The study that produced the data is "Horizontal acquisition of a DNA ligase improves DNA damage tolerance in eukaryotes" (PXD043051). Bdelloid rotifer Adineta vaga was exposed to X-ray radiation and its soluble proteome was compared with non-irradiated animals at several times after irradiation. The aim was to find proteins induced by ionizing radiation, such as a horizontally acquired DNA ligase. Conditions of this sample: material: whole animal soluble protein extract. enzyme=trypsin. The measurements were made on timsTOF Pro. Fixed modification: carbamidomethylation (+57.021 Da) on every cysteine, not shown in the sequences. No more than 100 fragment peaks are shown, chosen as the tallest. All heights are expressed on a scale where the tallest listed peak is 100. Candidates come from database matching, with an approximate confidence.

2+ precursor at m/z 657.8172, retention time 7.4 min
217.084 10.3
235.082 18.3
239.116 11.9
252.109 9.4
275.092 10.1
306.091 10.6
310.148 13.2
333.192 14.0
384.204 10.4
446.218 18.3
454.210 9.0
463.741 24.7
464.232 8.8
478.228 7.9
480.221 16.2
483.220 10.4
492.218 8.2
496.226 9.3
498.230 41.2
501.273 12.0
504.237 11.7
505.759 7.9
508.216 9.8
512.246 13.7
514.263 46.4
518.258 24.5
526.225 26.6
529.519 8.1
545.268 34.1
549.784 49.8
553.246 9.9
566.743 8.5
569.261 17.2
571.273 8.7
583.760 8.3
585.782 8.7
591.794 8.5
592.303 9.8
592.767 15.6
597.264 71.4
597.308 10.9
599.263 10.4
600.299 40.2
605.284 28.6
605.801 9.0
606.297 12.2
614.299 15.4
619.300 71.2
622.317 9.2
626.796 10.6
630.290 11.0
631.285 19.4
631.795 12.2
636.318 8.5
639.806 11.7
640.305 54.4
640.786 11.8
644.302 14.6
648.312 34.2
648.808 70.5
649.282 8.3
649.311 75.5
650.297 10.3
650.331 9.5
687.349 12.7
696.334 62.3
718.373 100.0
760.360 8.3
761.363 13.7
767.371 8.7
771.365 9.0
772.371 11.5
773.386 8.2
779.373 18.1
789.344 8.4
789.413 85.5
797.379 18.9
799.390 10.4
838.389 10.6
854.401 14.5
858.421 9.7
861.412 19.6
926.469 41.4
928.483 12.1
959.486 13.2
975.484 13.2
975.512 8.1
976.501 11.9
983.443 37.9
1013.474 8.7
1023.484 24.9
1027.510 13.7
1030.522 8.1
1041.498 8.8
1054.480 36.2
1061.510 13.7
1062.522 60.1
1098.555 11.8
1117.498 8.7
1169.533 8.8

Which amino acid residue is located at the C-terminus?
Lysine, K.

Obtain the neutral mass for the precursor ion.
1313.620 Da. Working: subtract the proton mass 1.00728 from the m/z, then multiply by 2.

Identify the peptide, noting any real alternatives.
  SEATHAVTGEANK | confident

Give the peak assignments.
217.084 b2
239.116 TH internal
463.741 y9^2+
483.220 b10-H2O^2+
498.230 a5
508.216 b5-H2O
514.263 y10^2+
518.258 y5
526.225 b5
549.784 y11^2+
597.264 b6
614.299 y12^2+
619.300 y6
648.808 parent-H2O^2+
649.311 parent-NH3^2+
696.334 b7
718.373 y7
779.373 b8-H2O
789.413 y8
797.379 b8
854.401 b9
926.469 y9
983.443 b10
1027.510 y10
1054.480 b11
1098.555 y11